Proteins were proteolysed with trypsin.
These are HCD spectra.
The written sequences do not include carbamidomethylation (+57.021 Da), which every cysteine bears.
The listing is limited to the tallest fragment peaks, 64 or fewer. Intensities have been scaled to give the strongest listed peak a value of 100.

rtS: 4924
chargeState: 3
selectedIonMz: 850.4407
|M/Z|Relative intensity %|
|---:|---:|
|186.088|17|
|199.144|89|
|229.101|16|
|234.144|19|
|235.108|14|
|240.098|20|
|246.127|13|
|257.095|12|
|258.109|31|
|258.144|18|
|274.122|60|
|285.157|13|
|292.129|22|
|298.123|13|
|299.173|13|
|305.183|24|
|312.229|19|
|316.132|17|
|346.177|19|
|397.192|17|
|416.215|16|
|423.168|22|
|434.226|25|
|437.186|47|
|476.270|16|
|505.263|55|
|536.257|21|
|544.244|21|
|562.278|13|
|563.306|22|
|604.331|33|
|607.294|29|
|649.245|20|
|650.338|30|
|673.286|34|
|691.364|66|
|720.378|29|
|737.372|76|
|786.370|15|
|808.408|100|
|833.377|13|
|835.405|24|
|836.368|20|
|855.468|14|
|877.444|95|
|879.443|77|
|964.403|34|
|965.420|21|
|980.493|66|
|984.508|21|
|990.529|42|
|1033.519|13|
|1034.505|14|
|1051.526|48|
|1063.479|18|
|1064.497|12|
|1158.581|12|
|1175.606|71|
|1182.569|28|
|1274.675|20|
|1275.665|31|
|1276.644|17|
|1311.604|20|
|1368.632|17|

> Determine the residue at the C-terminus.
Lysine, written K.

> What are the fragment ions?
234.144 → y2
305.183 → y3
434.226 → y4
505.263 → y5
604.331 → y6
691.364 → y7
877.444 → y8
990.529 → y9
1175.606 → y11
1274.675 → y12
199.144 → b2
312.229 → b3
855.468 → b8
984.508 → b9
416.215 → y4-H2O
1158.581 → y11-NH3
258.144 → internal-SVA
285.157 → internal-QVG
298.123 → internal-PMS-H2O
299.173 → internal-GQL
316.132 → internal-PMS
544.244 → internal-PMSVE
673.286 → internal-PMSVEE

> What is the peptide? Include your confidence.
VVLPMSVEEYQVGQLWSVAEASK
Probability correct: 0.99
Probable co-eluting peptide: LCYVALDFEQEMATAASSSSLEK (3+, m/z 850.73): b2 274.122, b3 437.186, y4 476.270, b4 536.257, y5 563.306, b5 607.294, y6 650.338, b6 720.378, y7 737.372, y8 808.408, b7 835.405, y9 879.443, y10 980.493, y11 1051.526, y12 1182.569, y13 1311.604